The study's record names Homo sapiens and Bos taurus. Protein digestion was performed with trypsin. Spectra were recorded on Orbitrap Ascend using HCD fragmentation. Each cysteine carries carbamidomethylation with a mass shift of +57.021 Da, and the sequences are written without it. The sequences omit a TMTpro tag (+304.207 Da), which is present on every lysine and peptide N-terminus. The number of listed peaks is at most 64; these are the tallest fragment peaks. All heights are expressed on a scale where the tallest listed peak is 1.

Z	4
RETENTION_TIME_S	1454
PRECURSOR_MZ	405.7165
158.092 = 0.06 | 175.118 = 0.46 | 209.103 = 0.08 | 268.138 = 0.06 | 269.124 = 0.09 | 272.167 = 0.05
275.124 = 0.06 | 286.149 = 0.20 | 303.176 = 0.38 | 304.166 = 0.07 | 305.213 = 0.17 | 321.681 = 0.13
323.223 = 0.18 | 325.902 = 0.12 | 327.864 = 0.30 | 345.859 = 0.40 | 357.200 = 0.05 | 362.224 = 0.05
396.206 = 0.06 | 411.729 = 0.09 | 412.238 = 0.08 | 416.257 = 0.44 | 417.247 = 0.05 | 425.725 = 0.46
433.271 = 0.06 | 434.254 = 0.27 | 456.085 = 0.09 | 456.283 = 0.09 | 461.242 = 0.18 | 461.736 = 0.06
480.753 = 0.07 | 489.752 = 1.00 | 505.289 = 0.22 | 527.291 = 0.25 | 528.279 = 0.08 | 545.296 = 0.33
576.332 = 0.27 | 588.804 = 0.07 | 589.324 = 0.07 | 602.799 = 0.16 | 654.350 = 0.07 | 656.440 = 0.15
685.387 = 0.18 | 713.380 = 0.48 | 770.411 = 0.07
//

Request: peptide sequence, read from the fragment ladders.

Neutral precursor mass: 1618.837 Da, from m/z 405.7165 at charge 4+.

y-ion ladder, read starting at the C-terminus, from H2O plus a proton (19.018):
y1 175.118: +156.100 = R
y2 303.176: +128.058 = Q
y3 416.257: +113.081 = L/I
y4 545.296: +129.039 = E
y? 770.411: +225.115 = a gap, perhaps P + Q
Gap between the last y ion and the whole peptide (MH+): 849.43 = a gap, left open

b ladder (N-terminus first), start = proton (1.007):
b1 434.254: +433.247 = E with the terminal +304.21
b2 505.289: +71.035 = A
b3 576.332: +71.043 = A
b4 713.380: +137.048 = H

From b 713.380, y 770.411 and the neutral mass: 137.06 = H

Reading, N- to C-terminus: EAAHH{225.115}ELQR (unresolved stretches are given as masses). Each L may be isoleucine.

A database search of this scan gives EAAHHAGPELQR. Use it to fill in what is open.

AGP accounts for the 225.115 gap (calc. 225.111).
Peptide mass: 1618.850 Da (calculated).

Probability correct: 0.99
Marked peaks: {"y1": 175.118, "y2": 303.176, "y3": 416.257, "y4": 545.296, "y5^2+": 321.681, "y7": 770.411, "y11^3+": 396.206, "b1": 434.254, "b2": 505.289, "b3": 576.332, "b4": 713.380, "b4^2+": 357.200, "b5^2+": 425.725, "b6^2+": 461.242, "b7^2+": 489.752, "b9^2+": 602.799, "y1-NH3": 158.092, "y2-NH3": 286.149, "y4-H2O": 527.291, "y4-NH3": 528.279, "b7-H2O^2+": 480.753, "a4": 685.387, "internal-AH": 209.103, "internal-HH": 275.124, "tag ion": 305.213}